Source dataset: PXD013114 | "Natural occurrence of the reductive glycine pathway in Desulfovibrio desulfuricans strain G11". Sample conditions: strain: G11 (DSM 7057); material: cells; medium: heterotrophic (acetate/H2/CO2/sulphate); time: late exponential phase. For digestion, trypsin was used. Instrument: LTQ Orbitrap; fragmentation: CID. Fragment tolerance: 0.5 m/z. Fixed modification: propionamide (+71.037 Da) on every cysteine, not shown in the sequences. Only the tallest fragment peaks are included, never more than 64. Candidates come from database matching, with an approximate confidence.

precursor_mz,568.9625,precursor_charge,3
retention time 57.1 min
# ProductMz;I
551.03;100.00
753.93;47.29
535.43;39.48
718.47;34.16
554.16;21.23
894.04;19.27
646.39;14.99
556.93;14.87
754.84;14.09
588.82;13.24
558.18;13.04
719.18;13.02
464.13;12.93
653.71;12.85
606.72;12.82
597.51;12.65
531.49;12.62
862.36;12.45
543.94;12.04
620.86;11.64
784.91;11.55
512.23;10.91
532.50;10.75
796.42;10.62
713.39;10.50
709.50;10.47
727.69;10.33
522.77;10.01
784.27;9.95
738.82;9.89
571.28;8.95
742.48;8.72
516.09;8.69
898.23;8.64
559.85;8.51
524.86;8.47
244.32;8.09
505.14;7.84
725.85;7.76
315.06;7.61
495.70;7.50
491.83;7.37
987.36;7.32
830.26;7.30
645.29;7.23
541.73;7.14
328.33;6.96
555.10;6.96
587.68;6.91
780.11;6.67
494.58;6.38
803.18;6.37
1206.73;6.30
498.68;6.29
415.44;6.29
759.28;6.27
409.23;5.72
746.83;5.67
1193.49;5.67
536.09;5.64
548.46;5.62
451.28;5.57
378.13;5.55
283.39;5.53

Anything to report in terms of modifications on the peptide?
Modifications to report: none.

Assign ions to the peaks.
328.33 = y3-18 | 512.23 = b5 | 516.09 = y9^2 | 535.43 = y14^3 | 571.28 = y5-17 | 597.51 = y10^2 | 653.71 = y11^2 | 709.50 = y12-18^2 | 718.47 = y12^2 | 753.93 = y13^2 | 780.11 = b14^2 | 1193.49 = y10

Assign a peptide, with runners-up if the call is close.
TPAEIYKEGQEIQAK (0.99)

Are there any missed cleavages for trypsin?
The peptide has 1, after K7.

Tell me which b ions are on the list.
b5 and b14.

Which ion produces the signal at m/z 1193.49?
m/z 1193.49 represents y10, namely the last 10 residues (YKEGQEIQAK), charge 1+.

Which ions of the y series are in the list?
y9, y10, y11, y12, y13 and y14.